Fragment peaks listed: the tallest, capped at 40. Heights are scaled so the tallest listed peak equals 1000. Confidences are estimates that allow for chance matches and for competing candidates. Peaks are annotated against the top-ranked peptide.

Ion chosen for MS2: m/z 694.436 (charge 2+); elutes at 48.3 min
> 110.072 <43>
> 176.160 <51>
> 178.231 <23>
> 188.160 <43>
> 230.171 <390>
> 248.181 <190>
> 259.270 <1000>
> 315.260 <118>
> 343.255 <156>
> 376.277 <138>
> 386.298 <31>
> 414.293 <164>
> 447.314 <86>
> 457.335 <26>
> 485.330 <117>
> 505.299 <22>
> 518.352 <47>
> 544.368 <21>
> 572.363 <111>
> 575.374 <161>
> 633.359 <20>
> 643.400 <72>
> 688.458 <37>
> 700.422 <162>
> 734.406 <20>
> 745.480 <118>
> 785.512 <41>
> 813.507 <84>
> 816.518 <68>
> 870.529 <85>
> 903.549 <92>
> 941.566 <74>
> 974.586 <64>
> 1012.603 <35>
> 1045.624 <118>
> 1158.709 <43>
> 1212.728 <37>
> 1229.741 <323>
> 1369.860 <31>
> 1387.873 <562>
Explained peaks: 376.277: y1 +K(+229.16); 447.314: y2 +A; 518.352: y3 +A; 575.374: y4 +G; 688.458: y5 +I; 745.480: y6 +G; 816.518: y7 +A; 903.549: y8 +S; 974.586: y9 +A; 1045.624: y10 +A; 343.255: b1 +(+229.16)-L; 414.293: b2 +A; 485.330: b3 +A; 572.363: b4 +S; 643.400: b5 +A; 700.422: b6 +G; 813.507: b7 +I; 870.529: b8 +G; 941.566: b9 +A; 1012.603: b10 +A; 315.260: a1; 386.298: a2; 457.335: a3; 544.368: a4; 785.512: a7; 1387.873: prec; 230.171: cleaved tag
Hits:
* (+229.16)-LAASAGIGAAK(+229.16) [0.99]
Formula: C56[13C]8H112N14[15N]2O17
Intensity explained: 63%
Bond coverage: 10 of 10
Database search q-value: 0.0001
Taxon: Bacillus subtilis
Neutral mass: 1386.857 Da
Residues the ladder does not order: none

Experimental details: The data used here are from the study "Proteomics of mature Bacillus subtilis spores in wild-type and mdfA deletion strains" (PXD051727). Sample organism: Bacillus subtilis PY79. Recorded for this sample: strain: PY79; material: mature spores; extract: high pH reversed-phase peptide fraction; fraction: 6. Digestion protease: trypsin. What were the spectra measured on? Orbitrap Fusion.